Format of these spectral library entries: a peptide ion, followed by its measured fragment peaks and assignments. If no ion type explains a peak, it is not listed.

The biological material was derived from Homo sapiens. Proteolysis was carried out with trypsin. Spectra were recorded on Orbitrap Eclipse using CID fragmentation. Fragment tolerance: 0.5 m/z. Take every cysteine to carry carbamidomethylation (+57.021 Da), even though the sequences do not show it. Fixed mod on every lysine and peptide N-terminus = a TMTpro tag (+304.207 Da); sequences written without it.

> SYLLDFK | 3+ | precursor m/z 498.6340
299.83 32 y2²⁺
357.33 31 y3²⁺
391.32 72 b4²⁺
404.90 20 y4-H2O²⁺
413.87 15 y4²⁺
448.66 42 b5²⁺
451.31 100 y1
452.30 17 y1 isotope
470.27 5 y5²⁺
522.47 97 b6²⁺
555.32 8 b2
598.42 44 y2
599.38 13 y2 isotope
668.39 57 b3
669.43 19 b3 isotope
695.39 14 y3-H2O
713.42 26 y3
714.42 11 y3 isotope
781.48 24 b4
782.44 10 b4 isotope
896.49 36 b5
897.54 17 b5 isotope
Reliability: almost certain

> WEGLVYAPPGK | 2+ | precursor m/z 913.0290
451.33 11 y1
508.33 10 y2
605.37 8 y3
620.37 7 b2
702.44 100 y4
703.44 46 y4 isotope
762.50 3 a4
773.47 18 y5
774.46 8 y5 isotope
790.38 11 b4
889.54 20 b5
890.60 13 b5 isotope
936.55 10 y6
937.55 7 y6 isotope
1035.64 6 y7
1036.60 4 y7 isotope
1052.53 22 b6
1053.54 17 b6 isotope
1123.59 69 b7
1124.60 57 b7 isotope
1205.70 5 y9
1374.71 5 b10
Reliability: almost certain

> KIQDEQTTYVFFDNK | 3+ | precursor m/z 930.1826
451.29 14 y1
547.32 25 y2-H2O or b4²⁺
565.39 21 y2
675.90 12 b6²⁺
680.41 19 y3
717.57 9 b7-H2O²⁺
726.53 18 b7²⁺
777.02 16 b8²⁺
827.47 36 y4
828.41 6 y4 isotope
849.53 42 b9-H2O²⁺
858.55 50 b9²⁺
908.12 100 b10²⁺
957.54 6 y5-NH3
974.51 59 y5
975.48 11 y5 isotope
981.67 48 b11²⁺
1055.21 20 b12²⁺
1073.52 12 y6
1074.59 8 y6 isotope
1112.67 36 b13²⁺
1169.82 9 b14²⁺
1236.64 11 y7
1337.76 8 y8
Reliability: almost certain

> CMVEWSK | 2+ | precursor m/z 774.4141
451.31 64 y1
465.27 23 b1
538.41 67 y2
596.28 37 b2
695.40 77 b3
696.51 17 b3 isotope
724.43 97 y3
725.43 18 y3 isotope
765.28 63 precursor-H2O²⁺
824.46 100 b4
835.48 18 y4-H2O
853.49 92 y4
952.59 37 y5
1010.48 49 b5
1083.66 92 y6
1097.58 44 b6
Reliability: almost certain

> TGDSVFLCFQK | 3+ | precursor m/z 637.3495
363.73 20 y3²⁺
435.32 7 a2
443.83 29 y4²⁺
451.32 100 y1
452.27 13 y1 isotope
456.11 24 b6²⁺
500.24 32 y5²⁺
512.85 74 b7²⁺
562.29 7 y2-NH3
573.93 19 y6²⁺
578.29 21 b3
579.36 69 y2
580.44 15 y2 isotope
592.87 77 b8²⁺
666.51 44 b9²⁺
709.41 7 y3-NH3
726.47 40 y3
727.46 6 y3 isotope
730.20 13 b10²⁺
764.43 31 b5
765.38 8 b5 isotope
886.45 20 y4
887.47 6 y4 isotope
911.46 33 b6
912.43 11 b6 isotope
1024.56 37 b7
1025.57 10 b7 isotope
1184.58 23 b8
1185.55 7 b8 isotope
Reliability: almost certain